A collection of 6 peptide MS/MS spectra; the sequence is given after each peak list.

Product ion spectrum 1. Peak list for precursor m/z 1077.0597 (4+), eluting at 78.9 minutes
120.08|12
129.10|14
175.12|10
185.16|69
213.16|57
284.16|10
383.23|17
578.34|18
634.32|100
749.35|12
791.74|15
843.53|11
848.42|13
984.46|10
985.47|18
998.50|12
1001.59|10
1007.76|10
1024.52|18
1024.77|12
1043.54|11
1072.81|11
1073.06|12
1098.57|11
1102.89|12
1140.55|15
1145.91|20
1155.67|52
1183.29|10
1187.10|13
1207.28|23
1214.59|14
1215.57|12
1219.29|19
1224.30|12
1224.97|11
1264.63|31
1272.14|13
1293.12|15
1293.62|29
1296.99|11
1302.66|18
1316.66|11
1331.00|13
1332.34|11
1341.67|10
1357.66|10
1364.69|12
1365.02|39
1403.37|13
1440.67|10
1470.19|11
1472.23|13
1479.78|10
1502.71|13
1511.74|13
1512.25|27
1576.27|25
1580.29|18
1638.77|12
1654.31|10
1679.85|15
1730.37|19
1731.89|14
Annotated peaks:
- 634.32: y5
- 749.35: y6 +D
- 848.42: y7 +V
- 985.47: y8 +H
- 1098.57: y9 +L
- 1341.67: y11 +DK
- 1638.77: y13 +HC[Carbamidomethyl]
- 984.46: y16^2 +SEL
- 1140.55: y19^2 +AQL
- 1264.63: y21^2 +TF
- 1293.12: y22^2 +G
- 1102.89: y28^3
- 1183.29: y30^3 +IK
- 1331.00: y35^3
- 998.50: y35^4
- 1364.69: y36^3 +T
- 213.16: b2 +VL
- 1224.30: b33^3
- 129.10: y1-18
- 1576.27: y27-18^2
- 383.23: b4-18
- 185.16: a2
- 120.08: F immonium
- 1293.62: y22^2 M+1
Best hit: VLTSLGDAIKHLDDLKGTFAQLSELHC[Carbamidomethyl]DKLHVDPENFK at M+1
Match confidence: 90%
Also possible: none in contention
Modified residues: carbamidomethylation on C27
Cleavages seen: 15 of 37
Species: Homo sapiens

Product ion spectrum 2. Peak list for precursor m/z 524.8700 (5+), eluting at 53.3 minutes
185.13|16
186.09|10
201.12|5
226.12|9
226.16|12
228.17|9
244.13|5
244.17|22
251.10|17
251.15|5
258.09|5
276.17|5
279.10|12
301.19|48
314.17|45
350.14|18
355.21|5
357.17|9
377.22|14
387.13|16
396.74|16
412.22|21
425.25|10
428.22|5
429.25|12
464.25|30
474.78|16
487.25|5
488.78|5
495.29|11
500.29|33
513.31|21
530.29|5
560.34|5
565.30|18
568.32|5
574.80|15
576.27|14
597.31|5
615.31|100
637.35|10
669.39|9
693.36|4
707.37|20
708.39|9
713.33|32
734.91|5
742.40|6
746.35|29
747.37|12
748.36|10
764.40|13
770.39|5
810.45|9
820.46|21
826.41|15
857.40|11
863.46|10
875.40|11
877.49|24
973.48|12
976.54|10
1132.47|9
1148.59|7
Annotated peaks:
- 244.17: y2 +PK
- 301.19: y3 +G
- 429.25: y4 +Q
- 500.29: y5 +A
- 615.31: y6 +D
- 746.35: y7 +M
- 875.40: y8 +E
- 1132.47: y10 +PC[Carbamidomethyl]
- 707.37: b6
- 820.46: b7 +L
- 877.49: b8 +G
- 976.54: b9 +V
- 488.78: b9^2
- 1148.59: b11 +GD
- 574.80: b11^2
- 226.16: y2-18
- 412.22: y4-17
- 597.31: y6-18
- 857.40: y8-18
- 185.13: int(AL)
- 186.09: int(QG)
- 228.17: int(VK)
- 258.09: int(PC[Carbamidomethyl])
- 314.17: int(EAL)
- 387.13: int(PC[Carbamidomethyl]E)
Best hit: KYKSEALGVGDVKLPC[Carbamidomethyl]EMDAQGPK
Match confidence: 99%
Also possible: none in contention
Modified residues: carbamidomethylation on C16
Error: +3.8 ppm
Cleavages seen: 13 of 23
Species: Homo sapiens

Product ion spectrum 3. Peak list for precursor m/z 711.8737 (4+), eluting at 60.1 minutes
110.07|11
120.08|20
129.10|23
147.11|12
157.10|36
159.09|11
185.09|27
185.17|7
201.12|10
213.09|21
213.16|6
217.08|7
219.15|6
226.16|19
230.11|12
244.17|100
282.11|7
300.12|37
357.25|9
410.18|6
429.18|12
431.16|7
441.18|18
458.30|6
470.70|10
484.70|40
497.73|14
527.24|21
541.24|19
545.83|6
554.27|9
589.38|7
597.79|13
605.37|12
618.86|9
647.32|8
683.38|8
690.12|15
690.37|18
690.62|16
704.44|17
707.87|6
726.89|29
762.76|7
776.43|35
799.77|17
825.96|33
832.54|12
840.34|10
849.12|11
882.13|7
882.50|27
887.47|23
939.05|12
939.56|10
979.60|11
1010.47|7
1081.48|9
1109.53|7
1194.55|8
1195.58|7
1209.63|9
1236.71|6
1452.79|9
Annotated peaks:
- 147.11: y1 +K
- 244.17: y2 +P
- 357.25: y3 +L
- 458.30: y4 +T
- 605.37: y5 +F
- 704.44: y6 +V
- 832.54: y7 +K
- 979.60: y8 +F
- 1236.71: y10 +EQ
- 618.86: y10^2
- 683.38: y11^2 +E
- 1452.79: y12 +S
- 726.89: y12^2
- 776.43: y13^2 +V
- 825.96: y14^2 +V
- 882.50: y15^2 +L
- 939.05: y16^2 +L
- 762.76: y20^3
- 849.12: y22^3 +MQ
- 887.47: y23^3 +D
- 690.12: y24^4 +P
- 185.09: b2 +SP
- 300.12: b3 +D
- 431.16: b4 +M
- 840.34: b8
- 484.70: b9^2 +Q
- 1081.48: b10 +L
- 541.24: b10^2
- 1194.55: b11 +L
- 597.79: b11^2
- 647.32: b12^2 +V
- 129.10: y1-18
- 226.16: y2-18
- 545.83: y9-17^2
- 282.11: b3-18
- 157.10: a2
- 185.17: int(LV-28)
- 213.09: int(PD)
- 213.16: int(LV)
- 217.08: int(SE)
- 410.18: int(QGSH)
- 110.07: H immonium
- 120.08: F immonium
- 690.37: y24^4 M+1
- 690.62: y24^4 M+2
Best hit: SPDMQGSHQLLVVSEEQFKVFTLPK
Match confidence: 99%
Also possible: none in contention
Modified residues: none
Error: +4.5 ppm
Cleavages seen: 21 of 24
Species: Homo sapiens

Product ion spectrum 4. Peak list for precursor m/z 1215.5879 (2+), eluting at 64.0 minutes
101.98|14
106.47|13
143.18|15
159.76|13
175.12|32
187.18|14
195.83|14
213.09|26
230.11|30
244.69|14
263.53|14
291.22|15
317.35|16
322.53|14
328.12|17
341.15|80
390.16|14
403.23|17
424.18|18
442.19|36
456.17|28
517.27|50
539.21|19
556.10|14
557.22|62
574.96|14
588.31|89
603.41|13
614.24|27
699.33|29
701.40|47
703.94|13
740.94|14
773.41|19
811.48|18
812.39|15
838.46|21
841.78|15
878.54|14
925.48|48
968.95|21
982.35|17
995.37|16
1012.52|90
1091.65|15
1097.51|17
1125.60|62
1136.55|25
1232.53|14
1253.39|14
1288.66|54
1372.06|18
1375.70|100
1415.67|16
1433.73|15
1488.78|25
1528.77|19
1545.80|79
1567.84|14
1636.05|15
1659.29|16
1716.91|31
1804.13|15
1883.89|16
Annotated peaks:
- 175.12: y1 +R
- 403.23: y3 +VE
- 517.27: y4 +N
- 588.31: y5 +A
- 701.40: y6 +I
- 838.46: y7 +H
- 925.48: y8 +S
- 1012.52: y9 +S
- 1125.60: y10 +L
- 1288.66: y11 +Y
- 1375.70: y12 +S
- 1488.78: y13 +L
- 1545.80: y14 +G
- 773.41: y14^2
- 1136.55: y21^2
- 1528.77: y14-17
- 213.09: int(PD)
- 230.11: int(QT)
- 341.15: int(PDQ)
- 442.19: int(PDQT)
- 557.22: int(PDQTD)
- 614.24: int(PDQTDG)
Best hit: [Carbamyl]-DPDQTDGLGLSYLSSHIANVER
Match confidence: 99%
Also possible: none in contention
Modified residues: carbamylation on the N-terminus
Error: +6.3 ppm
Cleavages seen: 14 of 21
Species: Homo sapiens

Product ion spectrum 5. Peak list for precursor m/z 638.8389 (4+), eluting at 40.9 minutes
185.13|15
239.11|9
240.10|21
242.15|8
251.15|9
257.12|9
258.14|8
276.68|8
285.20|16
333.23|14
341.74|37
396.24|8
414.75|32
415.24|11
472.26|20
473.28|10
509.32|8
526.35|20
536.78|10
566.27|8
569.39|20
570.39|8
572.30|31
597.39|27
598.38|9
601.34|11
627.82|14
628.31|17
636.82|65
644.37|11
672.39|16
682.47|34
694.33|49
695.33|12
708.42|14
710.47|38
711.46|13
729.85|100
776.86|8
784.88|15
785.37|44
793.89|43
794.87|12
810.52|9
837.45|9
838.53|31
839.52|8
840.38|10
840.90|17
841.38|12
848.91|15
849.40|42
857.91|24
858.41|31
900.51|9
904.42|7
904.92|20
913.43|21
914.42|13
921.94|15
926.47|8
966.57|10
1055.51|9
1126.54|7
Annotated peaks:
- 473.28: y4
- 601.34: y5 +Q
- 672.39: y6 +A
- 414.75: y7^2 +R
- 472.26: y8^2 +D
- 536.78: y9^2 +E
- 572.30: y10^2 +A
- 636.82: y11^2 +E
- 694.33: y12^2 +D
- 729.85: y13^2 +A
- 793.89: y14^2 +Q
- 857.91: y15^2 +Q
- 921.94: y16^2 +Q
- 285.20: b2 +RK
- 526.35: b4 +IQ
- 597.39: b5 +A
- 710.47: b6 +L
- 838.53: b7 +Q
- 926.47: y8-17
- 1055.51: y9-17
- 627.82: y11-18^2
- 628.31: y11-17^2
- 784.88: y14-18^2
- 785.37: y14-17^2
- 848.91: y15-18^2
- 849.40: y15-17^2
- 913.43: y16-17^2
- 509.32: b4-17
- 569.39: a5
- 682.47: a6
- 185.13: int(AL)
- 242.15: int(IQ)
- 257.12: int(QQ)
- 858.41: y15^2 M+1
Best hit: RKIQALQQQADEAEDRAQGLQR
Match confidence: 99%
Also possible: none in contention
Modified residues: none
Error: +2.0 ppm
Cleavages seen: 16 of 21
Species: Homo sapiens

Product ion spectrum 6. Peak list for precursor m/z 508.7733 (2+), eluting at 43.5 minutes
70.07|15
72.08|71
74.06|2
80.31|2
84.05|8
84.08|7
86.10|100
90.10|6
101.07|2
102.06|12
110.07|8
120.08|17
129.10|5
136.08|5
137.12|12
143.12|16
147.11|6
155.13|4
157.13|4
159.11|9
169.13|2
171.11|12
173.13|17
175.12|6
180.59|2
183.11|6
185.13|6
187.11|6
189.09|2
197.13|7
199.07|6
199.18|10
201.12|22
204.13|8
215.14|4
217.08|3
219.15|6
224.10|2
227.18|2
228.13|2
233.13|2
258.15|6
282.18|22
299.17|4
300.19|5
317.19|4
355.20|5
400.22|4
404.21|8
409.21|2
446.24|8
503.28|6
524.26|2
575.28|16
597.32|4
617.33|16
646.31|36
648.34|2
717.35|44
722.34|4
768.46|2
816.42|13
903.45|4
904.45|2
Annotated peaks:
- 175.12: y1 +R
- 317.19: y3 +AA
- 446.24: y4 +E
- 575.28: y5 +Q[Deamidated]
- 646.31: y6 +A
- 717.35: y7 +A
- 816.42: y8 +V
- 903.45: y9 +S
- 201.12: b2 +LS
- 300.19: b3 +V
- 183.11: b2-18
- 282.18: b3-18
- 173.13: a2
- 143.12: int(VA-28)
- 159.11: int(SV-28)
- 171.11: int(VA)
- 187.11: int(SV)
- 258.15: int(SVA)
- 72.08: V immonium
- 84.05: E-18 immonium
- 86.10: L/I immonium
- 102.06: E immonium
Best hit: LSVAAQ[Deamidated]EAAR
Match confidence: 99%
Also possible: none in contention
Modified residues: deamidation on Q6
Error: +2.2 ppm
Cleavages seen: 8 of 9
Species: Homo sapiens

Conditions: The sample analysed here came from Homo sapiens. The digest was prepared with trypsin. The spectra were recorded with HCD fragmentation.